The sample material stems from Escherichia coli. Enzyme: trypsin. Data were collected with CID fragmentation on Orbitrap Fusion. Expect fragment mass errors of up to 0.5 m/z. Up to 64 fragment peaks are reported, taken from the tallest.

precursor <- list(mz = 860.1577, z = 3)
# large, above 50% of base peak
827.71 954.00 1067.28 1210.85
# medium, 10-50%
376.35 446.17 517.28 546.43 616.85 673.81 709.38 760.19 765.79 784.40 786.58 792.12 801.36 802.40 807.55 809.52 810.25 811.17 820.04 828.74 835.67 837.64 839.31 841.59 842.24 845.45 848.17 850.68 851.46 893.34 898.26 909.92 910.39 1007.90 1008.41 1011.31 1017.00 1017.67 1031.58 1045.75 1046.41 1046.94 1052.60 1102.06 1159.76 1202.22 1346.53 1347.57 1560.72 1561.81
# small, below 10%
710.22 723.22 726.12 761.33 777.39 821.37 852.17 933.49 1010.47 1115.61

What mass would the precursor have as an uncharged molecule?
Applying (m/z − 1.00728) × 3 yields 2577.451 Da.

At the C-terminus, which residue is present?
Lysine, written K.

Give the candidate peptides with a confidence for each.
(tmt)-TDAPVALYGNDK(tmt)DVDAVK(tmt) (0.99)

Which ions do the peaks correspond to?
376.35 -> y1, 546.43 -> y3, 841.59 -> y11^2+, 898.26 -> y12^2+, 933.49 -> y13^2+, 1031.58 -> y15^2+, 1067.28 -> y16^2+, 446.17 -> b2, 517.28 -> b3, 784.40 -> b6, 1346.53 -> b11, 673.81 -> b11^2+, 909.92 -> b13^2+, 1017.00 -> b15^2+, 1052.60 -> b16^2+, 1102.06 -> b17^2+, 760.19 -> y10^2+ or y5

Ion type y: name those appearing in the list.
y1, y3, y11, y12, y13, y15 and y16.